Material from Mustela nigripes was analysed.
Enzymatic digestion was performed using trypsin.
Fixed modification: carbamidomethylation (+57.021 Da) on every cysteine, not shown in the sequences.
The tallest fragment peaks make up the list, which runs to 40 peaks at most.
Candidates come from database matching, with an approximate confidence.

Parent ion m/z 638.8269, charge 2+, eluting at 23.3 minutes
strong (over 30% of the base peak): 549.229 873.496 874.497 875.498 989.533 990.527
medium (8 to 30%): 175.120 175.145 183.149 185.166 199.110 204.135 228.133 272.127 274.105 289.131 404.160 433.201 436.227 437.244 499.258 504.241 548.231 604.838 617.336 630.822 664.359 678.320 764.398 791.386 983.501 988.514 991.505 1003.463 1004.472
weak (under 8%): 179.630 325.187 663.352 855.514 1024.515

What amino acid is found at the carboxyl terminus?
Residue: arginine (R).

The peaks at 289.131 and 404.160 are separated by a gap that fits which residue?
Taking the difference yields 115.029, in agreement with aspartate (D), residue mass 115.027.

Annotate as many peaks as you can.
y7+ at 873.496 | y1+ at 175.120 | b3+ at 404.160 | y3+ at 436.227 | y8+ at 988.514 | y7++ at 437.244 | b2+ at 289.131 | y5+ at 663.352

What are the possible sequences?
CKDPINIFNR
Reliability: 0.99